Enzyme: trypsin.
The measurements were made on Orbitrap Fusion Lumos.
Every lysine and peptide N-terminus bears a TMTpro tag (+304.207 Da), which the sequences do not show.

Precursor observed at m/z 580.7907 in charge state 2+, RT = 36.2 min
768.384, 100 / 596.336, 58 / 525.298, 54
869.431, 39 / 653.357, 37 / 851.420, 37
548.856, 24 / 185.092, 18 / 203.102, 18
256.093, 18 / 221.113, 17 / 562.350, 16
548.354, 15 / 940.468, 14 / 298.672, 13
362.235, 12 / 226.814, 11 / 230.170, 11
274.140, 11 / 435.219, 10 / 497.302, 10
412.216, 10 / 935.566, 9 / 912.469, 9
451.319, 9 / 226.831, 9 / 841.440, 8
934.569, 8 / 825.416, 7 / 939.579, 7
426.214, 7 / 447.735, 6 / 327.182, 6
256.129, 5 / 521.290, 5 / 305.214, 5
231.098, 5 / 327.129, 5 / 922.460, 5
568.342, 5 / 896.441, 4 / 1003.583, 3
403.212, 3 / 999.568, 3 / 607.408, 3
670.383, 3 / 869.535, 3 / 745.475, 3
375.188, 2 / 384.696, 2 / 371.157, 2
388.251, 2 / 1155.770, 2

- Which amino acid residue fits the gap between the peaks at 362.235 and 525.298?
  The step is 163.063; tyrosine (Y) has residue mass 163.063 and matches it.

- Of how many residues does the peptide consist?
  It contains 9 residues.

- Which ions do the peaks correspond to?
  y2-H2O = 203.102, y2 = 221.113, y3-H2O = 274.140, tag ion = 305.214, b1 = 362.235, y4-H2O = 375.188, a2 = 497.302, b2 = 525.298, a3 = 568.342, b3 = 596.336, b4 = 653.357, b5 = 768.384, a6 = 841.440, b6-H2O = 851.420, b6 = 869.431, a7 = 912.469, b7-H2O = 922.460, b7 = 940.468

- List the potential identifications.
  * GYAGDTATT: 99%

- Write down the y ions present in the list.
  y2.

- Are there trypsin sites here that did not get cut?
  Zero.

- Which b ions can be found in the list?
  b1, b2, b3, b4, b5, b6 and b7.